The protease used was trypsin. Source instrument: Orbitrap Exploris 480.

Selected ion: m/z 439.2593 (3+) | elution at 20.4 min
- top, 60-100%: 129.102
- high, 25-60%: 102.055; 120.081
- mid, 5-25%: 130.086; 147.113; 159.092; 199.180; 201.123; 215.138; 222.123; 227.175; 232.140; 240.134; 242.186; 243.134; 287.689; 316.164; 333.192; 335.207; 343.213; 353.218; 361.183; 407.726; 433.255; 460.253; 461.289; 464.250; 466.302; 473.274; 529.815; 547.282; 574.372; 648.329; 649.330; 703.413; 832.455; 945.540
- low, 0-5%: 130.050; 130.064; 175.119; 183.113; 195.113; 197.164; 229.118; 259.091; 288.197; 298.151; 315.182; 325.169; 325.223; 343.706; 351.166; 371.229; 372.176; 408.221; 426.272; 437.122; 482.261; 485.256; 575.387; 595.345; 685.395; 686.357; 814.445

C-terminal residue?
Lysine, K.

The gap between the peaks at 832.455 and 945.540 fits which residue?
That is a gap of 113.085, so it matches leucine or isoleucine (L/I) (residue mass 113.084).

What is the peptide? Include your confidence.
EKLLEELKWK 99%

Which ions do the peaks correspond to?
102.055: a1, 129.102: y1-H2O, 130.086: y1-NH3, 147.113: y1, 159.092: imm(W), 199.180: int LL-CO, 215.138: int LE-CO, 227.175: int LL, 240.134: b2-H2O, 242.186: int KL, 243.134: int LE, 259.091: int EE, 287.689: y4²⁺, 315.182: y2-H2O, 316.164: y2-NH3, 333.192: y2, 353.218: b3-H2O, 371.229: b3, 372.176: int LEE, 407.726: y6-H2O²⁺, 408.221: y6-NH3²⁺, 433.255: parent-H2O³⁺, 461.289: y3, 466.302: b4-H2O, 473.274: y7²⁺, 529.815: y8²⁺, 574.372: y4, 595.345: b5-H2O, 703.413: y5, 814.445: y6-H2O, 832.455: y6, 945.540: y7

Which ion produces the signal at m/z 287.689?
The ion y4²⁺ gives the peak at m/z 287.689; it corresponds to the last 4 residues (LKWK), charge 2+.

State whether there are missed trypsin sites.
n = 2; after K2 and K8.

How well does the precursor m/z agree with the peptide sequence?
The deviation from the calculated m/z of 439.2589 is +1.0 ppm.